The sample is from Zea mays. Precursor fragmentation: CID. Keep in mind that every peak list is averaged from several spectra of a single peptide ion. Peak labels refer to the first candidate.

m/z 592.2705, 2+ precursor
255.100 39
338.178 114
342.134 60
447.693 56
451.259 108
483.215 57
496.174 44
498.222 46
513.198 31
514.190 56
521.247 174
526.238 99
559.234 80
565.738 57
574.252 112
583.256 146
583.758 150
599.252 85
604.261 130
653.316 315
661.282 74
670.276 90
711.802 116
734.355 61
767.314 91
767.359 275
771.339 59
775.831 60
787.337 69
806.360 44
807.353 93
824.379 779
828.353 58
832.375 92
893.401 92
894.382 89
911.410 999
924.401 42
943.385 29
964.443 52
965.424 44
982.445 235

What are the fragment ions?
338.178 → y2
342.134 → b5-H2O
447.693 → y8-NH3²⁺
451.259 → y3
483.215 → y9-NH3²⁺
513.198 → b7-H2O
526.238 → y10-H2O²⁺
583.256 → precursor-H2O²⁺
583.758 → precursor-H2O²⁺ isotope
653.316 → y5
767.359 → y6
807.353 → y7-NH3
824.379 → y7
893.401 → y8-H2O
894.382 → y8-NH3
911.410 → y8
964.443 → y9-H2O
965.424 → y9-NH3
982.445 → y9

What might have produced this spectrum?
  GGSASGNSDIYR (prob. 0.99)